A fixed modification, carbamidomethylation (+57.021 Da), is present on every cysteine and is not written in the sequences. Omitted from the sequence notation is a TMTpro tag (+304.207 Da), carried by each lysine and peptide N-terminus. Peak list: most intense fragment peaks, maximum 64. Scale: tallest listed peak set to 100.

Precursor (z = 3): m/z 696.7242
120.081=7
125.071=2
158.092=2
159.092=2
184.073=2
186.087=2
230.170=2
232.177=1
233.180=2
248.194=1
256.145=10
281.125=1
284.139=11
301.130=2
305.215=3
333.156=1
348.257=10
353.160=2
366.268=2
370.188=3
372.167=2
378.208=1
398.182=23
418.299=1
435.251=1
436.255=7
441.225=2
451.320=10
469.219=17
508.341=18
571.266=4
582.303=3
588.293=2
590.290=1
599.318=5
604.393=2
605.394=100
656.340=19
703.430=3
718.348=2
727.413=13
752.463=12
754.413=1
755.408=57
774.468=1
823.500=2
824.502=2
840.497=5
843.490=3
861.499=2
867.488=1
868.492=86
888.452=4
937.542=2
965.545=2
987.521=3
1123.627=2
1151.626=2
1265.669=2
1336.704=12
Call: MYGVLPWNAFPGK, probability 99%
Modified residues: only the fixed ones
Molecular formula: C88[13C]14H152N18[15N]4O22S
Theoretical neutral mass: 2087.1523 Da
Mass error: -0.7 ppm
Matched intensity: 87%
Cleavages seen: 12 of 12
Fragment ions: 120.081 immonium F, 158.092 internal NA-CO, 159.092 immonium W, 186.087 internal NA, 256.145 internal PW-CO, 284.139 internal PW, 301.130 internal WN, 305.215 whole tag, 333.156 internal NAF, 372.167 internal WNA, 398.182 internal PWN, 436.255 b1, 451.320 y1, 469.219 internal PWNA, 508.341 y2, 599.318 b2, 605.394 y3, 656.340 b3, 727.413 a4, 752.463 y4, 755.408 b4, 823.500 y5, 840.497 a5, 868.492 b5, 937.542 y6, 965.545 b6, 1123.627 y7, 1151.626 b7, 1265.669 b8, 1336.704 b9

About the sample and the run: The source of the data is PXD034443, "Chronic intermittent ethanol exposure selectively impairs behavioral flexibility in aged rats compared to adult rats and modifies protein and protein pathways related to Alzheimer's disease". The sample was sourced from Rattus norvegicus. Experimental condition: material: hippocampus; time: aged (70 weeks old at start); tmt mix: ethanol gavage and water gavage rats; fraction: 3. Digestion: trypsin. Instrument: Q Exactive HF.